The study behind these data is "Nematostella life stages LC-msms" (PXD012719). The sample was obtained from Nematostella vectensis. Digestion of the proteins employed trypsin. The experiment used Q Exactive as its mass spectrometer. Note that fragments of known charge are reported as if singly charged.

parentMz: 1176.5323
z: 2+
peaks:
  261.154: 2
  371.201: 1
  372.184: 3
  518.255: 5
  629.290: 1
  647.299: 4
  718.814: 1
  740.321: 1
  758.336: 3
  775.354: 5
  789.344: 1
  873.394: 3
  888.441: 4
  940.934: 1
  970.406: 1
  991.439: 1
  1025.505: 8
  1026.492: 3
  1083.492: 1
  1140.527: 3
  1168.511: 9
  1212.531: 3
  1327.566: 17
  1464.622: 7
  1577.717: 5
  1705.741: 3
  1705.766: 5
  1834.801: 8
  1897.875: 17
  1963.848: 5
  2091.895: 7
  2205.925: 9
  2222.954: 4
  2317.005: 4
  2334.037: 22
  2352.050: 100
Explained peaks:
261.154,y2+
371.201,y3-H2O+
372.184,y3-NH3+
518.255,y4+
629.290,y5-H2O+
647.299,y5+
740.321,b6+
758.336,y6-NH3+
775.354,y6+
789.344,b13++
888.441,y7+
940.934,y15-NH3++
970.406,b8+
1025.505,y8+
1083.492,b9+
1140.527,y9+
1212.531,b10+
1327.566,b11+
1464.622,b12+
1577.717,b13+
1705.766,b14+
1834.801,b15+
1897.875,y15+
1963.848,b16+
2091.895,b17+
2205.925,b18+
2352.050,parent+
What it could be: {"(pyro)-QVEDERTELEDHLQEEQNK": 0.99}
Modifications: cyclisation to pyroglutamate on the N-terminus | Formula: C96H150N28O41 | Calculated mass: 2351.0513 Da | Precursor error: -0.5 ppm | Matched intensity: 82% | Measured neutral mass: 2351.050 Da | Residues the ladder does not order: Q1-D4, E5-R6, T7-E8